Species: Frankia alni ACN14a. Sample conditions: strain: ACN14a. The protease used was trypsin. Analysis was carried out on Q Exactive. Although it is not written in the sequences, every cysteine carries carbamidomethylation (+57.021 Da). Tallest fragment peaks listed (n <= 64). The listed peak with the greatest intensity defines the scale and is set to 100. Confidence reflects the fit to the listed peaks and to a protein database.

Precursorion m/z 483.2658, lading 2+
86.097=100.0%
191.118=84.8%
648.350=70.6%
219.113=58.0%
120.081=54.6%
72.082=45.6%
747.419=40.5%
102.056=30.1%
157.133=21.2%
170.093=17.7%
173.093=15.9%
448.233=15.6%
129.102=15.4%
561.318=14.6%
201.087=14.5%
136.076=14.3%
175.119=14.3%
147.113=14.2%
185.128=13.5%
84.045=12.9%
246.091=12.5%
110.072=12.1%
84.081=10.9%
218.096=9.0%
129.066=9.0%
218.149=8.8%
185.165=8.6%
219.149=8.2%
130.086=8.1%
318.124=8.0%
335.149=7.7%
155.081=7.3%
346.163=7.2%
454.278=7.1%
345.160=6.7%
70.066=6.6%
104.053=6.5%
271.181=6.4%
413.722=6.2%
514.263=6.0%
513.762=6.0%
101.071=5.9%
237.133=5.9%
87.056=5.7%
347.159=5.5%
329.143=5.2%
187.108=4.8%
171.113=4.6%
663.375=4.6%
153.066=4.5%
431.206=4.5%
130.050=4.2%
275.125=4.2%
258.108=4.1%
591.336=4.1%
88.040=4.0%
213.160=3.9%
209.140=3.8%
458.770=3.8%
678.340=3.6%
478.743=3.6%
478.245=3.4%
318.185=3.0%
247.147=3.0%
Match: AFVSLLCR - secure
Modified residues: only the fixed ones
Calculated mass: 964.5164 Da
Explained intensity: 57%
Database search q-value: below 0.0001
Fragment assignments: imm. V (72.082); imm. L/I (86.097); imm. F (120.081); y1 (175.119); internal VS (187.108); a2 (191.118); b2 (219.113); internal FV-28 (219.149); internal FV (247.147); y2-17 (318.124); b3 (318.185); y2 (335.149); y3-17 (431.206); y3 (448.233); y4 (561.318); y5 (648.350); y6 (747.419)